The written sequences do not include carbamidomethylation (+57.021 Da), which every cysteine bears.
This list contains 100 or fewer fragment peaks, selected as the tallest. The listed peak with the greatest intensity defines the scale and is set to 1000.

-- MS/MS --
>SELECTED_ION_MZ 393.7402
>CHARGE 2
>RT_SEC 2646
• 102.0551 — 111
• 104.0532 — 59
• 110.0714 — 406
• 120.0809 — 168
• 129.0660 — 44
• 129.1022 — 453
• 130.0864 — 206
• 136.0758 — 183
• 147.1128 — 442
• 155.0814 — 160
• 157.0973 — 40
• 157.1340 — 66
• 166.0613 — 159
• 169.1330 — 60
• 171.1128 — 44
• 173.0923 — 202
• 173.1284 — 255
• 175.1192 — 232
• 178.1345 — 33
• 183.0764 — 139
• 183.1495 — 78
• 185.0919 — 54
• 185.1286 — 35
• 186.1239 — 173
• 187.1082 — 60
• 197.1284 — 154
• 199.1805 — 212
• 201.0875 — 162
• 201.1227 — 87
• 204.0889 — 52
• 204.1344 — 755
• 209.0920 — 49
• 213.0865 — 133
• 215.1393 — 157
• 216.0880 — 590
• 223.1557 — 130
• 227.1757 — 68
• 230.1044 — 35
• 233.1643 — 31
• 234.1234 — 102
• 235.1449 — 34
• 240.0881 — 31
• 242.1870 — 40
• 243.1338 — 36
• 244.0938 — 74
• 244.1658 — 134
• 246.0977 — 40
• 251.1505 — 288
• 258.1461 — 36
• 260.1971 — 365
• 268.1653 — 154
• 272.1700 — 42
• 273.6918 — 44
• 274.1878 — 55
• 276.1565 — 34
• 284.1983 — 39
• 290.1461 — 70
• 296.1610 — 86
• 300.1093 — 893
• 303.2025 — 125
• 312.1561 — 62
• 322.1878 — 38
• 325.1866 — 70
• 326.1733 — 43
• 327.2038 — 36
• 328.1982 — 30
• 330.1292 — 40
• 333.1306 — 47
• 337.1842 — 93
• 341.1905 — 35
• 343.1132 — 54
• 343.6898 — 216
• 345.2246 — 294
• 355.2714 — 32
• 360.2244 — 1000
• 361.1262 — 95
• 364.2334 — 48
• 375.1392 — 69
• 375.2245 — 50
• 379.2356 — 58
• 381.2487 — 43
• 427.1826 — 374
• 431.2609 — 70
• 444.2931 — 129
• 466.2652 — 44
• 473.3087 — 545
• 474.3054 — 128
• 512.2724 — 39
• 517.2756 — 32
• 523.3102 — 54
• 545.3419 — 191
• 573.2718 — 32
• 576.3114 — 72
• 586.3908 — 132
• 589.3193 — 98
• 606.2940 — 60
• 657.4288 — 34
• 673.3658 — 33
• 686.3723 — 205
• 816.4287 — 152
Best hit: EAIIGVGK - almost certain
From protein: Myocardin-related transcription factor B (MRTFB, Q9ULH7); Protein positions: 157-164; Organism: Homo sapiens
Peak annotations: 102.0551 [a1], 129.1022 [y1-H2O], 130.0864 [y1-NH3], 147.1128 [y1], 173.0923 [a2], 183.0764 [b2-H2O], 186.1239 [y2-H2O], 187.1082 [y2-NH3], 201.0875 [b2], 204.1344 [y2], 284.1983 [internal IIG], 296.1610 [b3-H2O], 303.2025 [y3], 327.2038 [internal IGVG], 360.2244 [y4], 466.2652 [b5-H2O], 473.3087 [y5], 586.3908 [y6], 657.4288 [y7]

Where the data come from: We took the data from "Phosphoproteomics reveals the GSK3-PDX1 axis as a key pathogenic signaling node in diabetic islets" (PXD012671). Organisms in this study: Homo sapiens and Mus musculus. Conditions of this sample: material: pancreatic islets. Digestion of the proteins employed trypsin. Instrument: Q Exactive; fragmentation: HCD.